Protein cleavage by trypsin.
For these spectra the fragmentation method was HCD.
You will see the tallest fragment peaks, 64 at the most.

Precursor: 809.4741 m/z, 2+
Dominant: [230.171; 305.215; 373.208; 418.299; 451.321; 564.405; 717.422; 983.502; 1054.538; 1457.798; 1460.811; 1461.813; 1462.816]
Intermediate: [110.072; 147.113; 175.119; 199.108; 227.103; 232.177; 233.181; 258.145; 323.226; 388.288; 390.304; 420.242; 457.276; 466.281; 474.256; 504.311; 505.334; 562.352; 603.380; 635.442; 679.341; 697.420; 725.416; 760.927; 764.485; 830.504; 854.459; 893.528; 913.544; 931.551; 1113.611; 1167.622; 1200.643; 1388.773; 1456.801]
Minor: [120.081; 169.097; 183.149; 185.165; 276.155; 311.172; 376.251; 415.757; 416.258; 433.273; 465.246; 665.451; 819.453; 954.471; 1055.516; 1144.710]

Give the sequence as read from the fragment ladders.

The precursor appears at m/z 809.4741 with charge 2+; its neutral mass is 1616.934 Da.

y ladder (C-terminus first), start = water + proton (19.018):
y1 451.321: +432.303 = K(+304.21)
y2 564.405: +113.084 = L/I
y3 635.442: +71.037 = A
y4 764.485: +129.043 = E
y5 893.528: +129.043 = E
y7 1113.611: +220.083 = a gap that may be G + Y (this step gives no order)
y8 1200.643: +87.032 = S
From the final y ion to the full peptide (MH+): 417.30 = L/I with the terminal +304.21

b ions: N-terminus first, starting mass one proton (1.007):
b1 418.299: +417.292 = L/I with the terminal +304.21
b2 505.334: +87.035 = S
b3 562.352: +57.018 = G
b4 725.416: +163.064 = Y
b5 854.459: +129.043 = E
b6 983.502: +129.043 = E
b7 1054.538: +71.036 = A
b8 1167.622: +113.084 = L/I
MH+ less water exceeds the last b ion by 432.31, corresponding to K(+304.21)

So the match is [+304.2071]-LSGYEEALK[+304.2071], and its mass works out to 1616.927 Da. The steps do not tell L from I, so the letters chosen there are not shown by the ladders.

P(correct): 0.99
Fragment annotation: 451.321 y1+, 418.299 b1+, 305.215 tag ion, 564.405 y2+, 1054.538 b7+, 983.502 b6+, 635.442 y3+, 854.459 b5+, 1200.643 y8+, 1167.622 b8+, 390.304 a1+, 505.334 b2+, 725.416 b4+, 764.485 y4+, 562.352 b3+, 893.528 y5+, 697.420 a4+, 1113.611 y7+
Further peaks fit a co-eluting peptide: [+304.2071]-C[+57.0215]VDFQTLK[+304.2071]/2 at m/z 809.96, with 665.451 y3+, 679.341 b3+, 954.471 b5+, 1055.516 b6+